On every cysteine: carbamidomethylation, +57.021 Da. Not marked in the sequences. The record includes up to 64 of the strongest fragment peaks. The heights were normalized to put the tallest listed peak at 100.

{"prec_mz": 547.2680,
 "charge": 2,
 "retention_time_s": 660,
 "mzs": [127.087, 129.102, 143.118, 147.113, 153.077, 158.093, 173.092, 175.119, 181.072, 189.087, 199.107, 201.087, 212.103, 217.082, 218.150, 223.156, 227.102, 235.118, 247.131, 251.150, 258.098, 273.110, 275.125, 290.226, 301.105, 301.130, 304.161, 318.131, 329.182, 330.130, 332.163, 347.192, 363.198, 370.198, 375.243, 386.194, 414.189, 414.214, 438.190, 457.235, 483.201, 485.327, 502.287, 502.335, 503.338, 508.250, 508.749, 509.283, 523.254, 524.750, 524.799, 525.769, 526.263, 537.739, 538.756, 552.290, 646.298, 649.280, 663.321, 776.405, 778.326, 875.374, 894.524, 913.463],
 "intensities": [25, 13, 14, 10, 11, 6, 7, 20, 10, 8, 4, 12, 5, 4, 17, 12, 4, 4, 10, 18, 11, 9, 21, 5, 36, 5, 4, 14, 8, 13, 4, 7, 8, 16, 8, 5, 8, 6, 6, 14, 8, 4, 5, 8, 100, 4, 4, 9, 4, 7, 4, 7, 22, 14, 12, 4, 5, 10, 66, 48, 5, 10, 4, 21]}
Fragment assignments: 175.119 (y1) | 363.198 (y3) | 526.263 (y4) | 663.321 (y5) | 332.163 (y5++) | 776.405 (y6) | 913.463 (y7) | 457.235 (y7++) | 181.072 (b1) | 318.131 (b2) | 158.093 (y1-NH3) | 508.250 (y4-H2O) | 646.298 (y5-NH3) | 153.077 (a1) | 538.756 (precursor-NH3++) | 414.214 (int. LHY)
Candidate sequences:
#1 (carb)-HHLHYTSR - 99%
Monoisotopic mass: 1092.5213 Da
Matched intensity: 33%
Bond coverage: 6 of 7

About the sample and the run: This one is from Homo sapiens. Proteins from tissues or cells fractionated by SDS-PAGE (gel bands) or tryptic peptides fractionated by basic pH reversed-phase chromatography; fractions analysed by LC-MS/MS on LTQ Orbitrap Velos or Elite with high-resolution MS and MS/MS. The sample: clinical group: histologically normal; time: adult; material: monocytes; extract: basic reversed-phase peptide fractionation; method: basic reversed-phase fractionation, LTQ Orbitrap Elite; fraction: 24. Enzyme: trypsin. Fragmentation technique: HCD.